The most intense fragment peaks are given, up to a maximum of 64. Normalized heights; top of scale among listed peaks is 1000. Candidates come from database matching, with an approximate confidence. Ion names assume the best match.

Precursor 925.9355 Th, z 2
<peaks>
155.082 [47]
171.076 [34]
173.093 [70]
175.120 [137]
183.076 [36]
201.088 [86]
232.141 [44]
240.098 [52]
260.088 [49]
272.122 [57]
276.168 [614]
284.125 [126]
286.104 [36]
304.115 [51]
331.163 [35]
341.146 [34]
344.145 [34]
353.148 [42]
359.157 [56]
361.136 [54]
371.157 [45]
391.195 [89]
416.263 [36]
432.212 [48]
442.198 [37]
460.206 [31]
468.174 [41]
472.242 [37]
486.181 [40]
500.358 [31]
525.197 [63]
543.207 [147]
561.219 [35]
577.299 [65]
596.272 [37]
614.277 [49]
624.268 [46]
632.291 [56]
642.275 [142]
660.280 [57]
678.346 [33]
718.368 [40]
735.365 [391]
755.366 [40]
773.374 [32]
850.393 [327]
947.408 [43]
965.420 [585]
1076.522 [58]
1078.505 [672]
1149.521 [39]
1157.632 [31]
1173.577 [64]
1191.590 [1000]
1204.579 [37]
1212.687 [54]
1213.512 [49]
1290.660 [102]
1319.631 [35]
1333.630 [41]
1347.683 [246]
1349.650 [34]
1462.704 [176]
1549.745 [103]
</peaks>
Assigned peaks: 175.120 -> y1, 276.168 -> y2, 391.195 -> y3, 577.299 -> y5, 678.346 -> y6, 735.365 -> y7, 850.393 -> y8, 965.420 -> y9, 1078.505 -> y10, 1191.590 -> y11, 1290.660 -> y12, 1347.683 -> y13, 1462.704 -> y14, 1549.745 -> y15, 201.088 -> b2, 561.219 -> b6, 660.280 -> b7, 773.374 -> b8, 947.408 -> y9-H2O, 1173.577 -> y11-H2O, 183.076 -> b2-H2O, 284.125 -> b3-H2O, 371.157 -> b4-H2O, 486.181 -> b5-H2O, 543.207 -> b6-H2O, 642.275 -> b7-H2O, 755.366 -> b8-H2O, 173.093 -> a2, 632.291 -> a7, 260.088 -> SDG internal, 286.104 -> TSD-H2O internal, 304.115 -> TSD internal, 344.145 -> LDD internal, 359.157 -> SDGV internal, 361.136 -> TSDG internal
Suggested sequence: EATSDGVLLDDGTSVDTR
Assignment confidence: 0.99
Mods: none; Formula: C74H123N21O34; Calculated mass: 1849.8541 Da; Intensity explained: 83%; Species: Streptomyces rimosus; Measured neutral mass: 1849.856 Da; Order taken from the database: E1-A2, S14-V15

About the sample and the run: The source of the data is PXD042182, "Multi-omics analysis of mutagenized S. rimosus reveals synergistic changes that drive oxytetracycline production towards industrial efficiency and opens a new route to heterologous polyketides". Origin (species): Streptomyces rimosus subsp. rimosus. The sample: material: cells. The peptides come from proteins digested with trypsin. Analysis was carried out on Q Exactive HF. Note that fragments of known charge are reported as if singly charged.